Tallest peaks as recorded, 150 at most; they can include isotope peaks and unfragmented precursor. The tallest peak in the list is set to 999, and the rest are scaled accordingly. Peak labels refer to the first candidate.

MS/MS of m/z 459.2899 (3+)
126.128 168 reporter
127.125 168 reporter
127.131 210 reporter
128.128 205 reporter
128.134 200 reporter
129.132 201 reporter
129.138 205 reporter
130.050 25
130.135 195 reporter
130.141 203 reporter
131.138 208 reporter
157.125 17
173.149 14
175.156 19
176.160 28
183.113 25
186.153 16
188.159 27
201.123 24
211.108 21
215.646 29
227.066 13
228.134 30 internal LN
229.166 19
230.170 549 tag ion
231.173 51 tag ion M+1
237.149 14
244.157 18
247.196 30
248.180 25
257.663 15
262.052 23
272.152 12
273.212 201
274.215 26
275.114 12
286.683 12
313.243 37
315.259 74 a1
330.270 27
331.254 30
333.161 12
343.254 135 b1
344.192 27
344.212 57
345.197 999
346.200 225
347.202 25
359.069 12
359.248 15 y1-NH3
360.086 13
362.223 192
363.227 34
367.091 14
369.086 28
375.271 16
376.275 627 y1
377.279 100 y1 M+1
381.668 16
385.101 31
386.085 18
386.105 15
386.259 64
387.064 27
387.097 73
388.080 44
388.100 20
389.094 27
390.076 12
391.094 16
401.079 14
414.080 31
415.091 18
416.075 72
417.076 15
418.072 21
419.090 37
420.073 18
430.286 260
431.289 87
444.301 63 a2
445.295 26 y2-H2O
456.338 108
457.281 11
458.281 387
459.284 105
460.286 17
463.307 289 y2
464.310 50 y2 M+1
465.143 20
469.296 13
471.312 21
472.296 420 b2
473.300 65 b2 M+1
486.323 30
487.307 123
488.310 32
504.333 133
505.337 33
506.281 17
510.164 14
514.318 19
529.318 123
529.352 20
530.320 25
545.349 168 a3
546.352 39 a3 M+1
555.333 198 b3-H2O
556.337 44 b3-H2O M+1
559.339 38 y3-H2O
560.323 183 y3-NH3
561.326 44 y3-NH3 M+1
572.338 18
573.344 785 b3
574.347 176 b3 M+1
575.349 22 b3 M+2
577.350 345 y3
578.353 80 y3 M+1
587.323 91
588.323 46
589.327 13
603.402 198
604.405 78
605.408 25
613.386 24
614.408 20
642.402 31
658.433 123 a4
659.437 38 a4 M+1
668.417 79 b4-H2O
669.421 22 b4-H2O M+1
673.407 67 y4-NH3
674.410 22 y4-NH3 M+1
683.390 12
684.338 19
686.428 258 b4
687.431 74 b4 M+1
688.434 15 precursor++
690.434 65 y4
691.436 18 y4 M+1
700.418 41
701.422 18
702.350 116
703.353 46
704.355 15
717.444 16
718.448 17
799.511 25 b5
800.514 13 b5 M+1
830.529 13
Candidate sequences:
#1 [+229.1629]-LETILNSK[+229.1629] | 99%
Chemical formula: C56[13C]8H112N12[15N]2O18 | Calculated mass: 1374.8488 Da | Matched intensity: 58% | Backbone bonds with an ion: 7 of 7 | Protein: FI07923p (Karybeta3, Q9VN44) | Organism: Drosophila melanogaster

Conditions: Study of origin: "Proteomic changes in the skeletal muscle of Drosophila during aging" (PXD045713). The sample comes from Drosophila melanogaster. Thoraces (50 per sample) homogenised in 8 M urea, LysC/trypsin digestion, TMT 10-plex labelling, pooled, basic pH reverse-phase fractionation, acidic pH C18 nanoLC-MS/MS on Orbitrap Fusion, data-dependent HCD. Sample details: run type: fraction series; strain: w1118; material: thorax (skeletal muscle), male; mixed conditions: age 1 week and 8 weeks; fraction: 8. The protease used was trypsin. Fragmentation by HCD; spectra measured on Orbitrap Fusion.